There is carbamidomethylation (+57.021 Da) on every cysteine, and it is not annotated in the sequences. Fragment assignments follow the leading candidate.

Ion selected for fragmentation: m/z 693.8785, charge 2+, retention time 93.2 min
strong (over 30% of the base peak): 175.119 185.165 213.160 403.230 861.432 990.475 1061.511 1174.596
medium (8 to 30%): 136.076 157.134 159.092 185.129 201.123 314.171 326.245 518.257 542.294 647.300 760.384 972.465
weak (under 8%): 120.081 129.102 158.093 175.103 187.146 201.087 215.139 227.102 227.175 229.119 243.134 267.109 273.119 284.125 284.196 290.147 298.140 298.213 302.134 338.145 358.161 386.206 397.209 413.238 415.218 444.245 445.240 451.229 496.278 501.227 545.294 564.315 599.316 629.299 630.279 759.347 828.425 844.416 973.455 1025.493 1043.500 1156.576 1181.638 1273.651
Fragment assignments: 157.134 int IA-28, 158.093 y1-17, 175.119 y1, 185.129 int IA, 185.165 a2, 187.146 int TL-28, 201.087 int AE, 201.123 int DL-28, 213.160 b2, 215.139 int TL, 229.119 int DL, 243.134 int LE, 273.119 y2-17, 284.125 int AET-18, 284.196 int VIA, 290.147 y2, 302.134 int AET, 314.171 int IAE, 326.245 b3, 358.161 int LED, 386.206 y3-17, 403.230 y3, 413.238 int VIAE, 415.218 int IAET, 501.227 y4-17, 518.257 y4, 630.279 y5-17, 647.300 y5, 760.384 y6, 861.432 y7, 972.465 y8-18, 973.455 y8-17, 990.475 y8, 1043.500 y9-18, 1061.511 y9, 1156.576 y10-18, 1174.596 y10
Plausible peptides:
1) IVIAETLEDLDR 99%
Modifications: none | Backbone bonds with an ion: 10 of 11 | Precursor neutral mass: 1385.742 Da

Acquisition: The sample was obtained from Homo sapiens. Sample details: strain: HCA2-hTert; material: primary fibroblasts; genotype: ATG5 knockout; treatment: heavy SILAC labeling (13C6 Arg, 13C6 Lys); time: 0 days of labeling; medium: SILAC MEM with 15% dialyzed FBS; setting: confluent quiescent culture. Fragment ions were generated by HCD.